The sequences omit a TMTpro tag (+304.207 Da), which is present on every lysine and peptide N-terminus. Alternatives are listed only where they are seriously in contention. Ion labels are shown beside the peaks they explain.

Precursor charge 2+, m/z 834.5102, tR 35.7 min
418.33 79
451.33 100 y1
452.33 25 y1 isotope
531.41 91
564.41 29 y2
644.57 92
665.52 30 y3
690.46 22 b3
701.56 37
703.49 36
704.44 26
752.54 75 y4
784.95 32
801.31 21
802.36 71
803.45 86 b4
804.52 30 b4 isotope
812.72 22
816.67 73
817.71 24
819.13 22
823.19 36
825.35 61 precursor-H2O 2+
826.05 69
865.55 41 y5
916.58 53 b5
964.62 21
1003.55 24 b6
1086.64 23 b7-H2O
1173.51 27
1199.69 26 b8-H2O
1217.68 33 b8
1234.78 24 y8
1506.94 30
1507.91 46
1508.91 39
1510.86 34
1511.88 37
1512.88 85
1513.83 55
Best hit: EQQLLSTLK (almost certain)
Modified residues: only the fixed ones; Molecular formula: C62[13C]14H132N14[15N]4O22; Theoretical neutral mass: 1667.0115 Da; Matched intensity: 38%; Backbone bonds with an ion: 7 of 8; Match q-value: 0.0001; From protein: Chromosome-associated kinesin KIF4A (KIF4A, O95239); Taxon: Homo sapiens; Precursor neutral mass: 1667.006 Da; Order not shown by the fragments: none

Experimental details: The sample comes from Homo sapiens. The sample: strain: HEK293T; material: cultured cells; extract: AHA-labelled newly synthesized proteins, streptavidin enrichment. The digestion used trypsin. Instrument and fragmentation method: Orbitrap Fusion Lumos, CID. Fragment tolerance: 0.5 m/z.